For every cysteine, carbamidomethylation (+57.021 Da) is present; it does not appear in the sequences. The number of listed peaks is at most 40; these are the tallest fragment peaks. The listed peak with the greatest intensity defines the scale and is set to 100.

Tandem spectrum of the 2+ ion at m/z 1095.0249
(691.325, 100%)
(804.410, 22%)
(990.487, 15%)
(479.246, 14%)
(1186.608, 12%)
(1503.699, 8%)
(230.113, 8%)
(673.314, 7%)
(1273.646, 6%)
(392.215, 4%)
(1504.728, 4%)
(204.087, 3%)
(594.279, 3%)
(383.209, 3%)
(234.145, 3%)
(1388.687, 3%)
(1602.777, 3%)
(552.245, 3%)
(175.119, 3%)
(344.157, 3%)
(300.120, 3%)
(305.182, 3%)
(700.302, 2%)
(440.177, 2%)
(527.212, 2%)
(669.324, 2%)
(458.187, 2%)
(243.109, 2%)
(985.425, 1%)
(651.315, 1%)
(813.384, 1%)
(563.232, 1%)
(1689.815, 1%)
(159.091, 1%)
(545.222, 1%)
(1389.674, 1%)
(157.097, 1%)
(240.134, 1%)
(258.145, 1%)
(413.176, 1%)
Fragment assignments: 234.145 (y2 +SK) | 305.182 (y3 +A) | 392.215 (y4 +S) | 479.246 (y5 +S) | 594.279 (y6 +D) | 691.325 (y7 +P) | 804.410 (y8 +I) | 990.487 (y9 +W) | 1186.608 (y11 +PV) | 1273.646 (y12 +S) | 1388.687 (y13 +D) | 1503.699 (y14 +D) | 1602.777 (y15 +V) | 1689.815 (y16 +S) | 157.097 (b2 +GV) | 258.145 (b3 +T) | 673.314 (y7-H2O) | 240.134 (b3-H2O) | 669.324 (b7-NH3) | 985.425 (b10-H2O) | 230.113 (int. TQ) | 243.109 (int. QN) | 300.120 (int. DSP) | 344.157 (int. TQN) | 383.209 (int. PVW) | 458.187 (int. PDSSA) | 545.222 (int. PDSSAS) | 159.091 (imm W)
Proposed sequence: GVTQNSVDDSPVWIPDSSASK (confidence 99%)
Mods: none
Formula: C93H145N25O36
Monoisotopic mass: 2188.0284 Da
Explained intensity: 90%
Protein: Pleckstrin homology domain-containing family F member 2 (DPMN_015284, A0A9D4S3H6)
Position in protein: 94-114
Measured neutral mass: 2188.035 Da
Residues whose order the peaks leave open: G1-V2, Q4-N5, P11-V12, S20-K21

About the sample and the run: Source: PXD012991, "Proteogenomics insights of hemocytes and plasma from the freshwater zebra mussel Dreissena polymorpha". The sample was sourced from Dreissena polymorpha. Digestion: trypsin. The experiment used Q Exactive as its mass spectrometer.